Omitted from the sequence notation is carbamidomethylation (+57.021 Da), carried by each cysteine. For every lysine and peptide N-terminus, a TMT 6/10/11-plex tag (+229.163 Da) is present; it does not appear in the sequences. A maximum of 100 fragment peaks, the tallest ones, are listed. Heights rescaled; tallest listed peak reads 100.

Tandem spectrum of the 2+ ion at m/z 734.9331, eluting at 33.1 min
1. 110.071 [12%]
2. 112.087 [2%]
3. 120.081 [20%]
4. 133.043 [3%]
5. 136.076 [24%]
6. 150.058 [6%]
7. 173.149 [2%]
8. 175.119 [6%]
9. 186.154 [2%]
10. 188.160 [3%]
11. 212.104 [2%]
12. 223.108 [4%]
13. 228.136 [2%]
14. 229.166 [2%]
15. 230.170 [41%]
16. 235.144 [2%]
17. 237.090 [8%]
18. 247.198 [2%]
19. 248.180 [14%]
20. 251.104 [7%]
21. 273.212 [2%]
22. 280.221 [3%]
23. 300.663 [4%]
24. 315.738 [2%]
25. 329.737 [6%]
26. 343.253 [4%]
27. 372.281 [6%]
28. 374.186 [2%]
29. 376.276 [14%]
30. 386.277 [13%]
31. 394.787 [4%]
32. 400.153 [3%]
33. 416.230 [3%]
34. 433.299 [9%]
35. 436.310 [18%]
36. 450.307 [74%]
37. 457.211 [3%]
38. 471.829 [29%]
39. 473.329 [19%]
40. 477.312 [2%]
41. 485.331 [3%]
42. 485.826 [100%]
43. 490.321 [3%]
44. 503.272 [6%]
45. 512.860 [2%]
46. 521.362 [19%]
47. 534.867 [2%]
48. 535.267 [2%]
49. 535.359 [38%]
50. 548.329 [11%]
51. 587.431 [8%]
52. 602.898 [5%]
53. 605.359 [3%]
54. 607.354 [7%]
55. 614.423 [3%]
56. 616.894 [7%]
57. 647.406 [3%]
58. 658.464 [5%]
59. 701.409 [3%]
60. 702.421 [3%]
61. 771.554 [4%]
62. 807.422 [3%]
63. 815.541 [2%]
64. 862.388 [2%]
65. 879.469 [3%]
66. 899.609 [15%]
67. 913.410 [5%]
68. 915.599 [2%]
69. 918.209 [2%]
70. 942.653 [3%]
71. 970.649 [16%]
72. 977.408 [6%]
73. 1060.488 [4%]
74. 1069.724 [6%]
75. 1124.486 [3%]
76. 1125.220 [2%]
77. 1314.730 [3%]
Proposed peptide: KALQAVYSM
Match confidence: almost certain
PTMs: only the fixed ones; Formula: C61[13C]8H115N13[15N]2O17S; Theoretical neutral mass: 1467.8525 Da; Error: -0.6 ppm; Share of listed intensity explained: 53%; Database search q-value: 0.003; Protein: Complement factor B (CFB, P00751); Residues: 357-365; Neutral mass: 1467.852 Da
Peak assignments: 150.058: y1, 237.090: y2, 400.153: y3, 587.431: b1, 658.464: b2, 771.554: b3, 899.609: b4, 450.307: b4(2+), 970.649: b5, 485.826: b5(2+), 1069.724: b6, 535.359: b6(2+), 616.894: b7(2+), 477.312: b5-17(2+), 942.653: a5, 223.108: internal YS-28, 251.104: internal YS, 136.076: Y immonium, 230.170: tag ion

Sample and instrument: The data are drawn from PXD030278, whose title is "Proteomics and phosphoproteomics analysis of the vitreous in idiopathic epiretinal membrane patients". In terms of species, the sample is from Homo sapiens. Experimental condition: material: vitreous humor. Proteins were proteolysed with trypsin. Note that the data were acquired on Orbitrap Exploris 480 with HCD fragmentation.